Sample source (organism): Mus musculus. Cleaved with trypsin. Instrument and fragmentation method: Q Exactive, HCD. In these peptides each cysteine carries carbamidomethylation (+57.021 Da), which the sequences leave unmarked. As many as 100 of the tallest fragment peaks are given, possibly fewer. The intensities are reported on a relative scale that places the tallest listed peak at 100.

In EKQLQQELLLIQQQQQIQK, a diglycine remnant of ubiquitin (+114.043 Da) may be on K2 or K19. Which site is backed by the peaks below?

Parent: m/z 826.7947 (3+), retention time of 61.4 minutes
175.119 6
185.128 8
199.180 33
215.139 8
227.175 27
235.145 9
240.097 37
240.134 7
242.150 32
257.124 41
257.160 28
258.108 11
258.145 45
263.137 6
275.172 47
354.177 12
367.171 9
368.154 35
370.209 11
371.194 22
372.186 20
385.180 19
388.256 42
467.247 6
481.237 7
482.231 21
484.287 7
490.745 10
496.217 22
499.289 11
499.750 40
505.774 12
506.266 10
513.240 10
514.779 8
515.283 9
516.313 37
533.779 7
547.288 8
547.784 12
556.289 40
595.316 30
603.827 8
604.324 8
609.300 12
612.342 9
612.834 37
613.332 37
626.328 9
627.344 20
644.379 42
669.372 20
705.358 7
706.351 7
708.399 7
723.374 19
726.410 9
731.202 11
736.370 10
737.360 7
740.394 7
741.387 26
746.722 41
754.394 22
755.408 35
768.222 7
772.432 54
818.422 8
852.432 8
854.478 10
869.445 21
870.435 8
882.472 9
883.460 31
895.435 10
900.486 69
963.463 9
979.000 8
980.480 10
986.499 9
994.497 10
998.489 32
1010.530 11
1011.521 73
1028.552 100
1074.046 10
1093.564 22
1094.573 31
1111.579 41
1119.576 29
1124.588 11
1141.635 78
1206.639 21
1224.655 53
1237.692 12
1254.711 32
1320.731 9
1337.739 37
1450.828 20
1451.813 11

The fragment evidence, y7 at 900.486, y8 at 1028.552 and y9 at 1141.635, agrees with K2 but not with K19. The modified residue is K2: EK(gg)QLQQELLLIQQQQQIQK.

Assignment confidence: confident, 99%
Peak identities:
275.172 y2
388.256 y3
516.313 y4
644.379 y5
772.432 y6
900.486 y7
1028.552 y8
514.779 y8²⁺
1141.635 y9
1254.711 y10
372.186 b2
613.332 b4
741.387 b5
371.194 b5²⁺
869.445 b6
998.489 b7
499.750 b7²⁺
1111.579 b8
556.289 b8²⁺
1224.655 b9
612.834 b9²⁺
1337.739 b10
669.372 b10²⁺
1450.828 b11
257.160 y2-H2O
258.145 y2-NH3
499.289 y4-NH3
627.344 y5-NH3
755.408 y6-NH3
883.460 y7-NH3
1011.521 y8-NH3
506.266 y8-NH3²⁺
1124.588 y9-NH3
1237.692 y10-NH3
354.177 b2-H2O
482.231 b3-H2O
595.316 b4-H2O
723.374 b5-H2O
852.432 b6-NH3
980.480 b7-H2O
490.745 b7-H2O²⁺
1093.564 b8-H2O
547.288 b8-H2O²⁺
547.784 b8-NH3²⁺
1206.639 b9-H2O
603.827 b9-H2O²⁺
604.324 b9-NH3²⁺
1320.731 b10-NH3
199.180 int LL-CO
227.175 int LL
240.097 int QE-H2O
242.150 int QL
257.124 int QQ
258.108 int QE
370.209 int QLQ
385.180 int QQQ
484.287 int K(gg)QL
513.240 int QQQQ
612.342 int K(gg)QLQ
515.283 y8²⁺ M+1